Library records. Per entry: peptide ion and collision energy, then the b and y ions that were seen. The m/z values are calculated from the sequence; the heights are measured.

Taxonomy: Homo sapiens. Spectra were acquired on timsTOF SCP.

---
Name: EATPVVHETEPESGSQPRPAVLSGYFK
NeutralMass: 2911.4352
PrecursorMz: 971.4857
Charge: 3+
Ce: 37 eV
mz: [498.256, 514.266, 734.383, 863.426, 964.473, 966.458, 974.992, 1090.037, 1156.579]
intensity: [50.00, 42.07, 48.78, 36.60, 15.86, 100.00, 6.10, 66.46, 51.81]
annotation: ["b5", "y4", "b7", "b8", "b9", "b18++", "y18++", "y20++", "b22++"]

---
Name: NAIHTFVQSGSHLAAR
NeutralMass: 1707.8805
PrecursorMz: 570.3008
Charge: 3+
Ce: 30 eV
mz: [246.156, 284.172, 299.171, 317.193, 327.688, 342.677, 356.198, 392.211, 399.714, 430.277, 436.230, 456.240, 463.744, 513.278, 528.267, 537.278, 567.336, 586.812, 637.336, 640.313, 654.368, 684.346, 696.855, 705.865, 711.390, 732.373, 762.408, 783.415, 798.422, 911.473, 926.480, 998.505, 1025.549, 1142.559, 1172.617, 1273.665]
intensity: [23.17, 34.40, 41.21, 81.45, 24.15, 34.40, 30.00, 26.10, 18.30, 31.47, 12.93, 32.69, 45.61, 32.93, 39.01, 19.02, 53.17, 26.10, 44.87, 17.81, 27.56, 27.56, 26.10, 100.00, 41.70, 22.44, 20.48, 20.97, 32.45, 8.54, 34.16, 4.39, 13.42, 2.20, 7.56, 15.86]
annotation: ["y2", "y5++", "b3", "y3", "y6++", "b6++", "y7++", "b7++", "y8++", "y4", "b4", "b8++", "y9++", "y10++", "b10++", "b5", "y5", "y11++", "y12++", "b12++", "y6", "b6", "b13++", "y13++", "y7", "b14++", "y14++", "b7", "y8", "b8", "y9", "b9", "y10", "b11", "y11", "y12"]

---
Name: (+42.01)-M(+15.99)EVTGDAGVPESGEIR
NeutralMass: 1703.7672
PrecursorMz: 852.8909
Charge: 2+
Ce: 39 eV
mz: [288.203, 319.096, 418.164, 474.267, 519.212, 561.299, 576.233, 690.342, 691.260, 762.297, 787.394, 819.319, 886.463, 918.387, 943.484, 1014.521, 1129.548, 1186.570, 1287.618, 1515.729]
intensity: [47.14, 66.41, 70.02, 80.71, 100.00, 73.58, 37.13, 58.59, 58.59, 28.56, 59.28, 48.56, 60.69, 35.01, 48.56, 56.45, 24.28, 32.15, 67.87, 35.01]
annotation: ["y2", "b2", "b3", "y4", "b4", "y5", "b5", "y6", "b6", "b7", "y7", "b8", "y8", "b9", "y9", "y10", "y11", "y12", "y13", "y15"]

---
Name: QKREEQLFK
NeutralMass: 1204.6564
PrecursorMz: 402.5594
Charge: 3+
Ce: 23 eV
mz: [294.181, 397.208, 400.206, 407.265, 475.259, 530.283, 535.324, 539.306, 664.366, 671.347, 799.406, 912.490]
intensity: [63.48, 73.05, 62.94, 44.38, 65.19, 100.00, 43.82, 46.63, 86.52, 27.54, 11.24, 30.91]
annotation: ["y2", "y6++", "b6++", "y3", "y7++", "b8++", "y4", "y8++", "y5", "b5", "b6", "b7"]

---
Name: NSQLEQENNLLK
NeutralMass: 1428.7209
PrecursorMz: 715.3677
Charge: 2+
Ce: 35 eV
mz: [202.082, 260.197, 330.141, 373.281, 443.225, 487.324, 572.267, 601.367, 700.326, 730.409, 829.369, 858.468, 943.412, 987.511, 1057.454, 1100.595, 1170.539]
intensity: [42.80, 52.54, 100.00, 46.51, 73.05, 27.44, 34.89, 51.17, 45.58, 67.92, 20.94, 36.74, 21.40, 68.85, 24.18, 16.28, 13.95]
annotation: ["b2", "y2", "b3", "y3", "b4", "y4", "b5", "y5", "b6", "y6", "b7", "y7", "b8", "y8", "b9", "y9", "b10"]

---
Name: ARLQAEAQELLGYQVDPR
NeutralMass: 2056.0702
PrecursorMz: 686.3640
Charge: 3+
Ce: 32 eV
mz: [272.172, 307.666, 341.230, 387.199, 434.735, 469.288, 486.267, 499.257, 540.325, 555.799, 614.326, 640.852, 669.368, 740.405, 777.389, 834.410, 868.464, 947.495, 997.506, 1060.579, 1110.590]
intensity: [90.23, 99.27, 54.88, 45.12, 69.92, 23.30, 100.00, 90.23, 27.81, 41.36, 47.36, 81.20, 45.87, 70.65, 53.37, 82.71, 43.60, 63.13, 33.84, 33.84, 18.04]
annotation: ["y2", "y5++", "b3", "y3", "b8++", "b4", "y4", "b9++", "b5", "b10++", "y5", "b12++", "b6", "b7", "y6", "y7", "b8", "y8", "b9", "y9", "b10"]

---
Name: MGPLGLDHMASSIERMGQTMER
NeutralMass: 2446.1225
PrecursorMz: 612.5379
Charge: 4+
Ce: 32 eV
mz: [286.122, 476.723, 504.739, 625.803, 664.308, 669.319, 712.835, 721.330, 748.353, 813.873, 882.403, 939.916, 996.458, 1024.969, 1081.511]
intensity: [47.22, 47.22, 45.56, 100.00, 27.78, 56.69, 68.31, 67.77, 63.87, 56.10, 56.69, 62.21, 71.68, 28.34, 35.55]
annotation: ["b3", "b9++", "y8++", "y10++", "y5", "y11++", "y12++", "y6", "y13++", "y14++", "y15++", "y16++", "y17++", "y18++", "y19++"]

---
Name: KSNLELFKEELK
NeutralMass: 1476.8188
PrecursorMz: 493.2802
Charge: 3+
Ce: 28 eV
mz: [260.197, 323.692, 330.177, 389.239, 397.226, 443.261, 453.768, 518.282, 518.290, 545.301, 572.304, 574.832, 609.822, 631.853, 646.377, 666.364, 675.369, 685.388, 793.445, 832.456, 906.529, 1035.572]
intensity: [50.49, 75.73, 28.22, 31.69, 48.02, 60.40, 45.04, 90.58, 54.93, 38.62, 43.07, 28.22, 68.31, 34.16, 59.91, 39.11, 50.00, 24.76, 100.00, 46.53, 33.18, 28.71]
annotation: ["y2", "y5++", "b3", "y3", "y6++", "b4", "y7++", "y4", "y8++", "b9++", "b5", "y9++", "b10++", "y10++", "y5", "b11++", "y11++", "b6", "y6", "b7", "y7", "y8"]

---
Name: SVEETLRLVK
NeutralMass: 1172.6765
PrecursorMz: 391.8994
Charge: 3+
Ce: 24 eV
mz: [365.253, 494.295, 515.366, 543.830, 628.450, 729.498, 858.541, 987.583]
intensity: [93.51, 100.00, 68.31, 97.56, 76.42, 79.69, 44.73, 21.95]
annotation: ["y6++", "y8++", "y4", "y9++", "y5", "y6", "y7", "y8"]

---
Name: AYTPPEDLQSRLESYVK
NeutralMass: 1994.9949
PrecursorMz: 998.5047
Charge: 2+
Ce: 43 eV
mz: [246.181, 496.277, 774.330, 894.504, 1109.595]
intensity: [51.56, 100.00, 7.81, 77.34, 80.47]
annotation: ["y2", "y4", "b7", "y7", "y9"]

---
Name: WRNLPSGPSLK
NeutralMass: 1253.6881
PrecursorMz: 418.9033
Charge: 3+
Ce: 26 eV
mz: [222.644, 260.197, 343.188, 347.229, 444.282, 457.231, 501.303, 570.315, 588.335, 667.367, 685.388]
intensity: [6.48, 35.96, 100.00, 73.39, 89.94, 84.18, 81.30, 48.19, 57.57, 58.25, 76.27]
annotation: ["y4++", "y2", "b2", "y3", "y4", "b3", "y5", "b4", "y6", "b5", "y7"]

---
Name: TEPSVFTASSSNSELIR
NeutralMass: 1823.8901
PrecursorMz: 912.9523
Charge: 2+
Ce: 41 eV
mz: [328.150, 401.287, 415.182, 514.251, 617.362, 661.319, 731.405, 762.367, 818.437, 833.404, 905.469, 920.436, 992.501, 1063.538, 1094.500, 1164.585, 1311.654]
intensity: [78.22, 38.38, 43.60, 42.19, 34.13, 100.00, 26.07, 24.65, 32.69, 33.64, 26.54, 16.59, 25.12, 46.44, 47.88, 30.32, 41.70]
annotation: ["b3", "y3", "b4", "b5", "y5", "b6", "y6", "b7", "y7", "b8", "y8", "b9", "y9", "y10", "b11", "y11", "y12"]

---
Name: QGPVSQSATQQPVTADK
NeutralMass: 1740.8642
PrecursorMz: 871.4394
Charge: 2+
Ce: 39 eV
mz: [262.140, 333.177, 382.208, 434.225, 469.241, 533.293, 597.299, 630.346, 755.368, 758.404, 886.463, 987.511, 1112.533, 1145.580, 1273.638, 1308.654, 1360.670]
intensity: [67.72, 75.78, 40.99, 66.46, 74.51, 100.00, 19.87, 87.60, 29.81, 63.33, 18.63, 55.91, 49.68, 46.58, 21.74, 63.33, 39.14]
annotation: ["y2", "y3", "b4", "y4", "b5", "y5", "b6", "y6", "b8", "y7", "y8", "y9", "b11", "y11", "y12", "b13", "y13"]